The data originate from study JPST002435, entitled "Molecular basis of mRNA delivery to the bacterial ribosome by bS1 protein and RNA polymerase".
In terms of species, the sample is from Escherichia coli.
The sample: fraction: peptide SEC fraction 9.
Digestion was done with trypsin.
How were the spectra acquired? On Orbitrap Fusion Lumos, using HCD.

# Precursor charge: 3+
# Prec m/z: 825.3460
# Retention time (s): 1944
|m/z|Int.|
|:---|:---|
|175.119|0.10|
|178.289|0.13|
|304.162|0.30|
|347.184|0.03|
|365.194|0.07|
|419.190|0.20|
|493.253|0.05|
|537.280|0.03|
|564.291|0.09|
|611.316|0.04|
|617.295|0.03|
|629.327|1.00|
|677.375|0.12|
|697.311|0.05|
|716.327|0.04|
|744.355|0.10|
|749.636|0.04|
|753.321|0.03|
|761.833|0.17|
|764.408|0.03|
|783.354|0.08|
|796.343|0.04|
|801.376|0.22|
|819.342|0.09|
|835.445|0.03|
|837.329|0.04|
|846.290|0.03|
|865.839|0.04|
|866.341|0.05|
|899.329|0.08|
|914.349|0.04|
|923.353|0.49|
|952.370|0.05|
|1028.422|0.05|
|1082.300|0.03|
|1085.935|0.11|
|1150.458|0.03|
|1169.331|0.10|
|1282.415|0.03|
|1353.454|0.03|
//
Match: LNHQAISATHC(+57.02)C(+57.02)EC(+47.98)GDPIDER
Confidence: fairly confident, 90%
Modifications: carbamidomethylation on C11, carbamidomethylation on C12 and trioxidation on C14
Theoretical neutral mass: 2473.0057 Da
Bond coverage: 17 of 20
Explained peaks: 629.327 [y5] | 923.353 [b16 2+] | 304.162 [y2] | 801.376 [y7] | 419.190 [y3] | 761.833 [b13 2+] | 677.375 [b6] | 1085.935 [b19 2+] | 744.355 [y6] | 175.119 [y1] | 819.342 [parent-H2O 3+] | 564.291 [b5] | 899.329 [y15 2+] | 365.194 [b3] | 1028.422 [b18 2+] | 952.370 [y8] | 697.311 [b12 2+] | 866.341 [b15 2+ isotope] | 493.253 [b4] | 914.349 [b16-H2O 2+] | 749.636 [y19 3+] | 611.316 [y5-H2O] | 865.839 [b15 2+] | 837.329 [b14 2+] | 1150.458 [b20 2+] | 617.295 [b11 2+] | 764.408 [b7] | 537.280 [b10 2+] | 753.321 [b13-NH3 2+] | 835.445 [b8] | 347.184 [b3-H2O]